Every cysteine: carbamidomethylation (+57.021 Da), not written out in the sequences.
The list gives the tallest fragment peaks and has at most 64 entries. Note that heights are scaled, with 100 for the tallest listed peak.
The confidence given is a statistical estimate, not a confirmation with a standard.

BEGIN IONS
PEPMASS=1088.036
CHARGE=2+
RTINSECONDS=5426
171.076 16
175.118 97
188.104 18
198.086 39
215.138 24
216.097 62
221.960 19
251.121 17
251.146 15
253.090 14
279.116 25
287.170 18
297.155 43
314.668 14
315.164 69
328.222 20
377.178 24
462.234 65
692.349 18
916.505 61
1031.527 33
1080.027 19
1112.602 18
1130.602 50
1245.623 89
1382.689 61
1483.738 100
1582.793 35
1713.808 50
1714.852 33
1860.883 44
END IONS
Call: NTVFMVTHDVDEAILLSDR
Estimated confidence: very high, 99%
Alternatives: none
Mods: none; Formula: C94H151N25O32S; Calculated monoisotopic mass: 2174.0678 Da; Intensity explained: 83%; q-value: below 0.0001; Taxon: Nitrospira moscoviensis; Order not fixed by the main ion series: N1-T2, E12-L16, S17-D18
Fragment assignments: {"y13": 1483.738, "y1": 175.118, "y11": 1245.623, "b3": 315.164, "b4": 462.234, "b2": 216.097, "y12": 1382.689, "y8": 916.505, "y10": 1130.602, "y16": 1860.883, "b3-H2O": 297.155, "b2-H2O": 198.086, "y14": 1582.793, "y9": 1031.527, "internal-FM": 279.116, "y3": 377.178, "b6": 692.349, "a3": 287.170, "y10-H2O": 1112.602, "a2": 188.104, "internal-FM-CO": 251.121, "internal-HD": 253.090}

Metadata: Sample from Nitrospira moscoviensis. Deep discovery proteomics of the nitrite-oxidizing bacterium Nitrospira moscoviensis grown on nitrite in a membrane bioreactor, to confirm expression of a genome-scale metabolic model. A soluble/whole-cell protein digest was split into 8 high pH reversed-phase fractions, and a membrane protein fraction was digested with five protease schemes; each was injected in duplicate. Proteins were proteolysed with trypsin. Acquired on Q Exactive.